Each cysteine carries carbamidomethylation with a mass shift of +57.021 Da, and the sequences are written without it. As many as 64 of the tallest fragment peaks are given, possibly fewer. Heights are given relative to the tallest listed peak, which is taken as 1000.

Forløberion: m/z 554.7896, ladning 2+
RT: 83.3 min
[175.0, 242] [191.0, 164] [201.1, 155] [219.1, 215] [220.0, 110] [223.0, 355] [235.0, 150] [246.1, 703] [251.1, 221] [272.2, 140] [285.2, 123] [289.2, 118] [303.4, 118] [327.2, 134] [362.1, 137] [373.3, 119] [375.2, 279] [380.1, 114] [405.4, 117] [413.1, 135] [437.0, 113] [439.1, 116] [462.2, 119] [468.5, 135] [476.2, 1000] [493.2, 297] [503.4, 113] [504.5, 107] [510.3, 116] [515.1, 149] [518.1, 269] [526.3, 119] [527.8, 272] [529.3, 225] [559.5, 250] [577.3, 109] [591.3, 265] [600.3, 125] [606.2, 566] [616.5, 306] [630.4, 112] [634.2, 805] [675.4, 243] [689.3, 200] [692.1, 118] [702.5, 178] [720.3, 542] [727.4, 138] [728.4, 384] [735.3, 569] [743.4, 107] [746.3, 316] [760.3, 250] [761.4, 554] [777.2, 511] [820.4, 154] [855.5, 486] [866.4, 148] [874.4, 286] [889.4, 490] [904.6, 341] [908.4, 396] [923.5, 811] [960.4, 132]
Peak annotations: 175.0 is y1 +R | 462.2 is y4 +TEG | 591.3 is y5 +E | 761.4 is y7 +GL | 874.4 is y8 +L | 235.0 is b2 +AY | 405.4 is b4 +LG | 518.1 is b5 +L | 743.4 is y7-H2O
Candidate: AYLGLETEGR 0.90
Chemical formula: C48H77N13O17
Matched intensity: 12%
Backbone bonds with an ion: 6 of 9
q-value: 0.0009
Observed mass: 1107.565 Da
Residues the ladder does not order: A1-Y2, T7-G9

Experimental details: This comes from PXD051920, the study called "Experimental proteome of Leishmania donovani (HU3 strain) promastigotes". The sample derives from Leishmania donovani. Recorded for this sample: strain: HU3; material: promastigote cells; time: mid-logarithmic growth phase; medium: RPMI with 10% fetal bovine serum and hemin. The proteins underwent trypsin digestion. Analysis was carried out on LTQ Orbitrap Velos. Low-resolution MS/MS; allow 0.5 m/z on fragment masses.